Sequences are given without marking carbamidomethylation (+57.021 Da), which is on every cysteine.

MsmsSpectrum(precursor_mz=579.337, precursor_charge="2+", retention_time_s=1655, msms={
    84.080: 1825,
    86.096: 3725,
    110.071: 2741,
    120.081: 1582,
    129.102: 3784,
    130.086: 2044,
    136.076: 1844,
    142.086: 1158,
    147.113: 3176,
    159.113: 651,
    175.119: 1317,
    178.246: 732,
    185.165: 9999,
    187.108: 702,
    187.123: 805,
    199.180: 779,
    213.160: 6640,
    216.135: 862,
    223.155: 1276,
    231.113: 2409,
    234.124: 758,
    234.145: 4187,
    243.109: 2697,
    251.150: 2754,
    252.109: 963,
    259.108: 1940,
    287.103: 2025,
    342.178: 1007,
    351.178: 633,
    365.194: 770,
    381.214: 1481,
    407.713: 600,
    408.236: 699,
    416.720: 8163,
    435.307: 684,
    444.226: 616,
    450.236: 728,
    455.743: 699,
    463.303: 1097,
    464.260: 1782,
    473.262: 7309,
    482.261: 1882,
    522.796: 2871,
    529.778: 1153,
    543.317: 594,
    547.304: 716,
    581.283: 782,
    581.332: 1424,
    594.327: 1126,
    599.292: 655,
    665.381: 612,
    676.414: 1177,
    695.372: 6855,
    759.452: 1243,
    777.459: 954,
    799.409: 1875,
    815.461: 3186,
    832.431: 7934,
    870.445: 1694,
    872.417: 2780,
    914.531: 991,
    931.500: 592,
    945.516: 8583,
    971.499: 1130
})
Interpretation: IVLHNVTFSK
Chance of being right: 0.99
Lower-ranked matches: none
Modified residues: none
Theoretical neutral mass: 1156.6604 Da
Intensity explained: 72%
Bond coverage: 9 of 9
Specificity: one end was not made by the enzyme
Residues whose order the peaks leave open: none
Peak assignments:
147.113 → y1
234.145 → y2
381.214 → y3
482.261 → y4
581.332 → y5
695.372 → y6
832.431 → y7
416.720 → y7++
945.516 → y8
473.262 → y8++
522.796 → y9++
213.160 → b2
463.303 → b4
676.414 → b6
777.459 → b7
129.102 → y1-H2O
130.086 → y1-NH3
216.135 → y2-H2O
407.713 → y7-H2O++
464.260 → y8-H2O++
759.452 → b7-H2O
185.165 → a2
435.307 → a4
223.155 → internal-LH-CO
251.150 → internal-LH
252.109 → internal-HN
351.178 → internal-HNV
365.194 → internal-LHN
84.080 → immonium K-NH3
86.096 → immonium L/I
110.071 → immonium H
120.081 → immonium F

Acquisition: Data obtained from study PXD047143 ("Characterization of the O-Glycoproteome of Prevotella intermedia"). Organism of origin: Prevotella intermedia ATCC 25611 = DSM 20706. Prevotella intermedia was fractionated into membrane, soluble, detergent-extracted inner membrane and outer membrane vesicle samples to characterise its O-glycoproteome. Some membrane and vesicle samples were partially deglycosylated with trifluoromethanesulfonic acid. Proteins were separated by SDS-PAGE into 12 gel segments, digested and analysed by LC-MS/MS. Experimental condition: strain: ATCC 25611. The proteins had been digested by trypsin. Instrument: Orbitrap Fusion Lumos.